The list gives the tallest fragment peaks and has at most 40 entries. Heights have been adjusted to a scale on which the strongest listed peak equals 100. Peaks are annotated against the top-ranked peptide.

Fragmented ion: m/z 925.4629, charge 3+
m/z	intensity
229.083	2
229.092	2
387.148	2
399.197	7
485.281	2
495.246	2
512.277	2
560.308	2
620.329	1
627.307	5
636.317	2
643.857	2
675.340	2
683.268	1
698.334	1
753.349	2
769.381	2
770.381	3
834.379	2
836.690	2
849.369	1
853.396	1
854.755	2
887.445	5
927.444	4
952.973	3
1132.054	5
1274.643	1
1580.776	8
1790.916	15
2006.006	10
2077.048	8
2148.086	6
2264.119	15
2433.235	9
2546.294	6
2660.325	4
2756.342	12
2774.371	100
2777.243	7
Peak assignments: 2774.37 parent, 1790.92 y15, 2006.01 y17, 2433.24 y22, 1580.78 y13, 2077.05 y18, 399.20 b4, 2148.09 y19, 2546.29 y23, 887.45 y15-NH3^2+, 627.31 b6, 1132.05 y20^2+, 2660.33 y24, 952.97 y16^2+, 769.38 b8, 229.09 b2, 560.31 y5, 512.28 b5, 675.34 y6, 495.25 b5-NH3, 853.40 b9-NH3, 1274.64 b13-NH3, 698.33 b7
Peptide matches:
#1 NNLGIDAATNPIPTFQEFRDAVTNR, almost certain, 99%
Mods: none
Calculated monoisotopic mass: 2773.3784 Da
Precursor mass error: -4.1 ppm
Matched intensity: 78%
Bonds covered: 13 of 24
Measured neutral mass: 2773.367 Da

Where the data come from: For digestion, trypsin was used.